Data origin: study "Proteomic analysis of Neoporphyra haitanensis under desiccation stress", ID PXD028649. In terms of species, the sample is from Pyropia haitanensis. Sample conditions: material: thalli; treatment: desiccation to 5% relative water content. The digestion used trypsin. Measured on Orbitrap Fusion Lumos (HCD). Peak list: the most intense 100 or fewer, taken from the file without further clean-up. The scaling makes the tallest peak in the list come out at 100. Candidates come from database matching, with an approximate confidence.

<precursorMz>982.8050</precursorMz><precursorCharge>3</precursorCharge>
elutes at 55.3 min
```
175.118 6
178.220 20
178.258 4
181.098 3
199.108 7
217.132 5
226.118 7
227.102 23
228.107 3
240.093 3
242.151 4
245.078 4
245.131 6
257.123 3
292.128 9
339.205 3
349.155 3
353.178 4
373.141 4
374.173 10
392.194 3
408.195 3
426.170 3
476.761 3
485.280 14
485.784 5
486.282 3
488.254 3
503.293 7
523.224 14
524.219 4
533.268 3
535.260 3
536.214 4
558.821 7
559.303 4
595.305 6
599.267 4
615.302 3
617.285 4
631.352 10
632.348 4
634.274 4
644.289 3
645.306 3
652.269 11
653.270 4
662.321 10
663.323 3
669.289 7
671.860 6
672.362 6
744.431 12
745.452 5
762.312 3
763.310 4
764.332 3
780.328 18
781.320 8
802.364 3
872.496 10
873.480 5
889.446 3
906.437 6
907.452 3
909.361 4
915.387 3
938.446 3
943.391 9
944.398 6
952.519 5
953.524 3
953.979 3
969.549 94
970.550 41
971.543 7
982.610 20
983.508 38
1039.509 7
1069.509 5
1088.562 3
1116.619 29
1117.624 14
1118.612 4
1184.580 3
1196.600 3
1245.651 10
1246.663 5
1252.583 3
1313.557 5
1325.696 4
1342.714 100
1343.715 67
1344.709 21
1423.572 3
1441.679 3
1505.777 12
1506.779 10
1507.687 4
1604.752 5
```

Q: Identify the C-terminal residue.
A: R (arginine).

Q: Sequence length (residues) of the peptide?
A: Length: 24 residues.

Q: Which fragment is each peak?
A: 175.12 = y1 +R | 503.29 = y4 +QTV | 631.35 = y5 +Q | 744.43 = y6 +L | 872.50 = y7 +Q | 969.55 = y8 +P | 485.28 = y8 2+ | 1116.62 = y9 +F | 558.82 = y9 2+ | 1245.65 = y10 +E | 1342.71 = y11 +P | 671.86 = y11 2+ | 1505.78 = y12 +Y | 292.13 = b2 +YQ | 349.16 = b3 +G | 533.27 = b5 +AL | 662.32 = b6 +E | 906.44 = b8 +PF | 1069.51 = b9 +Y | 1313.56 = b11 +DE | 952.52 = y8-NH3 | 476.76 = y8-NH3 2+ | 1325.70 = y11-NH3 | 199.11 = internal-EP-CO | 217.13 = internal-PF-CO | 226.12 = internal-PQ | 227.10 = internal-EP | 242.15 = internal-QL | 245.08 = internal-DE | 245.13 = internal-PF | 257.12 = internal-QQ | 339.21 = internal-PQL | 374.17 = internal-EPF | 408.20 = internal-PFY | 426.17 = internal-FYD | 228.11 = internal-EP isotope | 485.78 = y8 2+ isotope | 486.28 = y8 2+ 2nd isotope | 663.32 = b6 isotope | 672.36 = y11 2+ isotope | 953.52 = y8-NH3 isotope | 970.55 = y8 isotope | 1117.62 = y9 isotope | 1246.66 = y10 isotope | 1343.72 = y11 isotope | 1344.71 = y11 2nd isotope | 1506.78 = y12 isotope

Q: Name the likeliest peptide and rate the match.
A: {"YQGALEPFYDEQYPEFPQLQQTVR": "very high, 99%"}